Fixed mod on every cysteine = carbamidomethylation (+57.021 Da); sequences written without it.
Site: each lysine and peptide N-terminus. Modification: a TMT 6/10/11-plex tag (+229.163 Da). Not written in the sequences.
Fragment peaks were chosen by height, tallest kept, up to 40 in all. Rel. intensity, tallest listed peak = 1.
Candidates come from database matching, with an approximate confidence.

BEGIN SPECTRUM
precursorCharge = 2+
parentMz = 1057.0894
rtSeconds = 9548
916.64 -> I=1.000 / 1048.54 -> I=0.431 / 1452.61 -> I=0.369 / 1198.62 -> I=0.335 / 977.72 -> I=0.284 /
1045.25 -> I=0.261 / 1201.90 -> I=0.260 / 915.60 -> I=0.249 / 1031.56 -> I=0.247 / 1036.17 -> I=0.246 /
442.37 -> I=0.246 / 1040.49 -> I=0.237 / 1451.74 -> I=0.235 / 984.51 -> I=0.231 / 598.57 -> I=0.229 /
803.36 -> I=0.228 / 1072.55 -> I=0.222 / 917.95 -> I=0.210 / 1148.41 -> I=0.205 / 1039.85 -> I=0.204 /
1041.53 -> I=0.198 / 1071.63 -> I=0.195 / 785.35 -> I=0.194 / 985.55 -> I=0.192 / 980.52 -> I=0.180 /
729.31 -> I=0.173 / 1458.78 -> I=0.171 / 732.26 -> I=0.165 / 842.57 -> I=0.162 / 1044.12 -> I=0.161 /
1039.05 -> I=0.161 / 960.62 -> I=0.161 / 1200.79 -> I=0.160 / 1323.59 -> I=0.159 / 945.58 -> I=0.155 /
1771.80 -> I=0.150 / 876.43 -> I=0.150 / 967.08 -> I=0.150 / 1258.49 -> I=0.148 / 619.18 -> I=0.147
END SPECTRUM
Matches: {"LAELESQEAAIQALLER": 0.90}
Mass error: +0.6 ppm | Matched intensity: 15% | Bond coverage: 5 of 16 | From protein: DUF4200 domain-containing protein (PAPYR_8424, A0ABQ8UC75) | Position in protein: 407-423 | Organism: Paratrimastix pyriformis | Measured neutral mass: 2112.164 Da | Order taken from the database: L1-E5, S6-E8, Q12-R17
Peak annotations:
m/z 1048.54: prec-H2O++
m/z 984.51: y9+
m/z 785.35: b5+
m/z 729.31: y6+
m/z 842.57: y7+
m/z 1200.79: b9+

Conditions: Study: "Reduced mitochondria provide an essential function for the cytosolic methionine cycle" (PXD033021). The sample material stems from Paratrimastix pyriformis. Sample details: material: cells; tmt channels: differential centrifugation subcellular fractions (LOPIT). Digestion: trypsin. The fragmentation method was CID, and the measurements were made on Orbitrap Fusion. Expect fragment mass errors of up to 0.5 m/z.